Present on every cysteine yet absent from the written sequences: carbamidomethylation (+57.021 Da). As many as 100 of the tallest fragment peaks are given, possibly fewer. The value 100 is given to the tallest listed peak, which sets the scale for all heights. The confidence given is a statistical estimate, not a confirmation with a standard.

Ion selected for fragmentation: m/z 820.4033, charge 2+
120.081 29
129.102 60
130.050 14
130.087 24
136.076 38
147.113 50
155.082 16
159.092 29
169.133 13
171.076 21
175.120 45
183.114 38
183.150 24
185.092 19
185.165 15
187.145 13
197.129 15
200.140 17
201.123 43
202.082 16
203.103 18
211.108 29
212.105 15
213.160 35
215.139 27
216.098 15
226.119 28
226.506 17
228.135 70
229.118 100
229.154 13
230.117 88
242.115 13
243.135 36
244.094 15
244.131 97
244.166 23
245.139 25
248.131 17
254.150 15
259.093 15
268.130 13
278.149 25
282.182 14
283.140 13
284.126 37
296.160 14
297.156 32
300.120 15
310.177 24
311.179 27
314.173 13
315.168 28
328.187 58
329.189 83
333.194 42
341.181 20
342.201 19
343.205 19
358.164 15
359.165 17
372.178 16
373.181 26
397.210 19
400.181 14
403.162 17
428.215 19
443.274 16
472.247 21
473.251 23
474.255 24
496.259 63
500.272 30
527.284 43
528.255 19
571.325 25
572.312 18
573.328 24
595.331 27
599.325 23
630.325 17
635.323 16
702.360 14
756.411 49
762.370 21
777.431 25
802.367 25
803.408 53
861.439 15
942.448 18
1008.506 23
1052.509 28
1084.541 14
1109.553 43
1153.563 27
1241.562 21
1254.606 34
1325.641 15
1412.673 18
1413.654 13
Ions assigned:
| m/z | ion |
|---|---|
| 147.113 | y1 |
| 333.194 | y2 |
| 496.259 | y3 |
| 595.331 | y4 |
| 1052.509 | y8 |
| 1153.563 | y9 |
| 1254.606 | y10 |
| 1325.641 | y11 |
| 1412.673 | y12 |
| 228.135 | b2 |
| 315.168 | b3 |
| 129.102 | y1-H2O |
| 130.087 | y1-NH3 |
| 211.108 | b2-NH3 |
| 297.156 | b3-H2O |
| 200.140 | a2 |
| 314.173 | internal DVV |
| 136.076 | immonium Y |
| 159.092 | immonium W |
Call: LNSATTNEDVVYWK - secure
Theoretical neutral mass: 1638.7890 Da | Backbone bonds with an ion: 9 of 13 | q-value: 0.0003 | Measured neutral mass: 1638.792 Da | Stretches of unproven order: L1-N2, N7-V10

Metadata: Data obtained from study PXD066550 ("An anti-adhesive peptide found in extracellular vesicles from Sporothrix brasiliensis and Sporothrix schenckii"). Sample organism: Sporothrix sp. The enzyme used for digestion was trypsin. The measurements used Orbitrap Exploris 480 as the mass spectrometer and HCD for fragmentation.